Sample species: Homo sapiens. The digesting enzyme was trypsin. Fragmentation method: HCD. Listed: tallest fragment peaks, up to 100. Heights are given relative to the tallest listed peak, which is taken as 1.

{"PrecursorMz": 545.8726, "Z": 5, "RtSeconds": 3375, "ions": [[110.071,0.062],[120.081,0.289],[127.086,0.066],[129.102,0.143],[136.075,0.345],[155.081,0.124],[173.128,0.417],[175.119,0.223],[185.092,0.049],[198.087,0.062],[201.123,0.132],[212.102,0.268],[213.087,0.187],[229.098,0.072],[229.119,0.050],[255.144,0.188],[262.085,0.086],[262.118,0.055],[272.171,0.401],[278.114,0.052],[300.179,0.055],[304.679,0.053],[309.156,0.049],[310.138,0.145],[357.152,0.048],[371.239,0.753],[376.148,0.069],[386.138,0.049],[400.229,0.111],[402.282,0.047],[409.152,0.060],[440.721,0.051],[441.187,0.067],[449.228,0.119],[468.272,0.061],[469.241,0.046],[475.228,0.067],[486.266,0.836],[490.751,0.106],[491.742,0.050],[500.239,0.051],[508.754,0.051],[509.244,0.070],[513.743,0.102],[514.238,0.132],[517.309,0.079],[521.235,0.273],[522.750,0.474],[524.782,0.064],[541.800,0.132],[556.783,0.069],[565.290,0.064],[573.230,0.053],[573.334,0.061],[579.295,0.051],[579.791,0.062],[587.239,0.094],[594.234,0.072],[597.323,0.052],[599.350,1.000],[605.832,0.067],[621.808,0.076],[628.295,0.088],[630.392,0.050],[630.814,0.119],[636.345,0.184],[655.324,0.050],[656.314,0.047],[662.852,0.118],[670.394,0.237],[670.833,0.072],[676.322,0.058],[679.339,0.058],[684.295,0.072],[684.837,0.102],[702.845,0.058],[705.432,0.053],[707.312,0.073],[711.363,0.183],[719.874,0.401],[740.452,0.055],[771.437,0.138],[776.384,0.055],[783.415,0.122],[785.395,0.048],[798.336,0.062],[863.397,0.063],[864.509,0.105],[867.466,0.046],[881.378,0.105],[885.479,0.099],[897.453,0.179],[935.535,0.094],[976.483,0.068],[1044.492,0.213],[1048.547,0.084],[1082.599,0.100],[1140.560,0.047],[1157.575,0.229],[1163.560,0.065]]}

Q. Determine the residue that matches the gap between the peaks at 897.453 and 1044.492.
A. Observed difference: 147.039. Matching residue: methionine (M) with oxidation. Residue mass: 147.035.

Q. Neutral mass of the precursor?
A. 2724.327 Da, obtained as 5 × (m/z − 1.00728).

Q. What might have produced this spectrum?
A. GTNHLLFNM[+15.9949]LPGGPPDYNTALDVPR
Confidence: 99%

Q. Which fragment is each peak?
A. 110.071 immonium H | 120.081 immonium F | 127.086 int PG-28 | 136.075 immonium Y | 155.081 int PG | 175.119 y1 | 185.092 int PD-28 | 201.123 int LD-28 | 212.102 int PGG | 213.087 int PD | 229.119 int LD | 255.144 y2-17 | 262.085 int NM[+15.9949] | 262.118 int FN | 272.171 y2 | 278.114 int YN | 300.179 y5^2 | 309.156 int PGGP | 310.138 int PPD | 371.239 y3 | 376.148 int PDY | 409.152 int FNM[+15.9949] | 440.721 b8-17^2 | 449.228 b8^2 | 469.241 y4-17 | 486.266 y4 | 513.743 b9-18^2 | 514.238 b9-17^2 | 521.235 int PGGPPD | 522.750 b9^2 | 579.295 b10^2 | 579.791 b10^2 isotope | 599.350 y5 | 621.808 y11-18^2 | 630.814 y11^2 | 636.345 b6 | 670.394 y6 | 670.833 y12-17^2 | 676.322 b13-17^2 | 679.339 y12^2 | 684.837 b13^2 | 771.437 y7 | 783.415 b7 | 867.466 y8-18 | 885.479 y8 | 897.453 b8 | 1044.492 b9 | 1048.547 y9 | 1140.560 b10-17 | 1157.575 b10 | 1163.560 y10

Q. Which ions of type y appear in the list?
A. y1, y2, y3, y4, y5, y6, y7, y8, y9, y10, y11 and y12.

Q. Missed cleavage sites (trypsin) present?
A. No missed cleavages.

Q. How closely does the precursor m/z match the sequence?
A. m/z calculated: 545.8739. Resulting error: -2.3 ppm.